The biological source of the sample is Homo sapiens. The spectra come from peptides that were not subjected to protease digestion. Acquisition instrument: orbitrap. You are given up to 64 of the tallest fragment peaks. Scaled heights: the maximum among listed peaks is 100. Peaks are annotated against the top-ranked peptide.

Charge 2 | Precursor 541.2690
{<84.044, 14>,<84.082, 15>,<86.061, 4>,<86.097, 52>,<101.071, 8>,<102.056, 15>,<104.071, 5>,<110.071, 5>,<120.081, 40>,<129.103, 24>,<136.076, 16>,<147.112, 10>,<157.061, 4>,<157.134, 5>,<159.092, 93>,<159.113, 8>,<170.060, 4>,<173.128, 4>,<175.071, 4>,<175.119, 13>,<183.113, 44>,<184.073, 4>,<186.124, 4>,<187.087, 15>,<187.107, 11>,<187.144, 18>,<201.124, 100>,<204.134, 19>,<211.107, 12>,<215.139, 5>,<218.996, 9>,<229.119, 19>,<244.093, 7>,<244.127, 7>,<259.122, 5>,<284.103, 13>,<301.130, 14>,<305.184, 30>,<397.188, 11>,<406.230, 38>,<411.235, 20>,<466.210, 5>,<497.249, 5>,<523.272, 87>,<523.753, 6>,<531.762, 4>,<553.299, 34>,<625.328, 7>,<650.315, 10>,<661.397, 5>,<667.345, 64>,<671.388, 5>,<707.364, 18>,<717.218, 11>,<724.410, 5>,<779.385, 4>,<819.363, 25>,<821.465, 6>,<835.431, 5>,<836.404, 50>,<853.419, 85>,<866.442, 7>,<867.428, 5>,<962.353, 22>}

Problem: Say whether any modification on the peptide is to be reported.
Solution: Negative.

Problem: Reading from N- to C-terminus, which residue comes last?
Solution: Lysine, symbol K.

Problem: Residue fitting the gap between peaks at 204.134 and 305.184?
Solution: It works out to 101.050, which fits threonine (T) (residue mass 101.048).

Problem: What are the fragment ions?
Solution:
* 147.112 = y1
* 204.134 = y2
* 305.184 = y3
* 406.230 = y4
* 553.299 = y5
* 667.345 = y6
* 853.419 = y7
* 229.119 = b2
* 129.103 = y1-H2O
* 186.124 = y2-H2O
* 187.107 = y2-NH3
* 650.315 = y6-NH3
* 836.404 = y7-NH3
* 211.107 = b2-H2O
* 397.188 = b3-H2O
* 102.056 = a1
* 201.124 = a2
* 301.130 = WN internal
* 84.044 = E-H2O immonium
* 84.082 = K-NH3 immonium
* 120.081 = F immonium
* 159.092 = W immonium

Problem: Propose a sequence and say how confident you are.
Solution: EVWNFTTGK
How sure: very high, 99%

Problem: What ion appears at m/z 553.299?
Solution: m/z 553.299 is due to y5, that is, the last 5 residues (FTTGK), charge 1+.

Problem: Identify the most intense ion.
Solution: Identity of m/z 201.124: a2 - the first 2 residues (EV), charge 1+, minus CO.